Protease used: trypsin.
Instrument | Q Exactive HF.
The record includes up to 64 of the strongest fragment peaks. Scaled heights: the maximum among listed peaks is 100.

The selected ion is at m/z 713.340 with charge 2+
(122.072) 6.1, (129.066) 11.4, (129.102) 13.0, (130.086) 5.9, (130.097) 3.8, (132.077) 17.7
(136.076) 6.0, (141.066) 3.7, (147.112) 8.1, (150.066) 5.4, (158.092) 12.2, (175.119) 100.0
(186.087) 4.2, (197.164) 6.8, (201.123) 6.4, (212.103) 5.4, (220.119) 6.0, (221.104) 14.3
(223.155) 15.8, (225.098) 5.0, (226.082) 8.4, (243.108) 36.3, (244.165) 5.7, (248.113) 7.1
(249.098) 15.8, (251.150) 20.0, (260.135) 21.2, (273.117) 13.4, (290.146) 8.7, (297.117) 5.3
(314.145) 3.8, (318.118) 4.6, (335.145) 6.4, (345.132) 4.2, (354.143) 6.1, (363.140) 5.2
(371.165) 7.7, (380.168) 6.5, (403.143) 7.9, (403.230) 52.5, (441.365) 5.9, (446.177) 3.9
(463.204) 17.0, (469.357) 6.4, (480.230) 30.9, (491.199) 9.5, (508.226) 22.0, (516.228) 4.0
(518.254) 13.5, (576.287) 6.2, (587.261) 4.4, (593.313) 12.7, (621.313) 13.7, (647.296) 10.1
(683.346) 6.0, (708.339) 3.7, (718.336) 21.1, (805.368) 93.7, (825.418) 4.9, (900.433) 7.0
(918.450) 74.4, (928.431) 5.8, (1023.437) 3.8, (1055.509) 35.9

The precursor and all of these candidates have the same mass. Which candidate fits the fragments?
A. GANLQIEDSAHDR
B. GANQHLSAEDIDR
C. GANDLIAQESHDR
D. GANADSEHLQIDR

Answer: B
Tally of matched b and y ions: 5 for A, 16 for B, 4 for C and 7 for D.

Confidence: high
Annotated peaks: b2 (129.066), y1-NH3 (158.092), y1 (175.119), internal AN (186.087), internal LS (201.123), internal HL-CO (223.155), b3-H2O (225.098), b3-NH3 (226.082), b3 (243.108), internal HL (251.150), y2-NH3 (273.117), y2 (290.146), internal ANQ (314.145), b4-NH3 (354.143), b4 (371.165), internal NQH (380.168), internal SAED (403.143), y3 (403.230), a5 (480.230), b5-NH3 (491.199), b5 (508.226), y4 (518.254), a6 (593.313), b6 (621.313), y5 (647.296), b7 (708.339), y6 (718.336), y7 (805.368), y8-H2O (900.433), y8 (918.450), b10 (1023.437), y9 (1055.509)